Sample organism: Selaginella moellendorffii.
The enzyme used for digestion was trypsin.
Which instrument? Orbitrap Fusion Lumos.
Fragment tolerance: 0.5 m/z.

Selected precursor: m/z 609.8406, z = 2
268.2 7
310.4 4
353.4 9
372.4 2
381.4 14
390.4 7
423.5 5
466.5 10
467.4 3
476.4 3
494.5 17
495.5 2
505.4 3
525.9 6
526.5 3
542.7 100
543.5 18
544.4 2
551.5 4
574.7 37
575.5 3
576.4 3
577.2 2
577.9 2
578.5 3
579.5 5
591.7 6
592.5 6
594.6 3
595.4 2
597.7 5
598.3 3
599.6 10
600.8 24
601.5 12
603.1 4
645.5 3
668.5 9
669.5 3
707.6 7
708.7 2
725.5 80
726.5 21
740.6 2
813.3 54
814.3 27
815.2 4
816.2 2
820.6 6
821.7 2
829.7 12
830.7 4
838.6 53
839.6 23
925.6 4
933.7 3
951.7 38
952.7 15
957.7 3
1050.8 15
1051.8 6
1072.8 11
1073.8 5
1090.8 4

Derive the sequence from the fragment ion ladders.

At charge 2+, a precursor m/z of 609.8406 gives a neutral mass of 1217.667 Da.

y ions read from the C-terminal end; the starting point is water plus a proton (19.018):
y? 390.4: +371.4 = an open gap
y? 505.4: +115.0 = D
y? 668.5: +163.1 = Y
y? 725.5: +57.0 = G
y? 838.6: +113.1 = L/I
y? 951.7: +113.1 = L/I
y? 1050.8: +99.1 = V
Step from the final y ion to the whole peptide (MH+): 167.9 = maybe A + P; order not shown

b ladder as read from the N-terminus, with a proton (1.007) as the base:
b? 381.4: +380.4 = an open gap
b? 494.5: +113.1 = L/I
b? 551.5: +57.0 = G
b? 829.7: +278.2 = maybe D + Y, or F + M, or M + M(+15.99); order not shown
b? 957.7: +128.0 = K/Q
b? 1072.8: +115.1 = D
Spacing between the final b ion and MH+ minus water: 127.9 = K/Q

That gives [167.9 Da]VLLGYD(K/Q)D(K/Q); these steps do not settle the rest. Mass does not tell L from I, so L stands for either.

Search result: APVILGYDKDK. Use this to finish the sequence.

The gap of 167.9 is AP, calculated 168.090.
The peptide's calculated mass is 1217.666 Da.

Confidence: confident, 99%
Fragment annotation:
- y3, 390.4
- y4, 505.4
- y5, 668.5
- y6, 725.5
- y7, 838.6
- y8, 951.7
- y9, 1050.8
- y9 2+, 525.9
- y10 2+, 574.7
- b4, 381.4
- b5, 494.5
- b6, 551.5
- b8, 829.7
- b9, 957.7
- b10, 1072.8
- y3-H2O, 372.4
- y6-H2O, 707.6
- y7-H2O, 820.6
- y8-H2O, 933.7
- a4, 353.4
- a5, 466.5
- p-H2O 2+, 600.8
- b5 13C, 495.5
- y5 13C, 669.5
- y6-H2O 13C, 708.7
- y6 13C, 726.5
- b8 13C, 830.7
- y7 13C, 839.6
- y8 13C, 952.7
- y9 13C, 1051.8
- b10 13C, 1073.8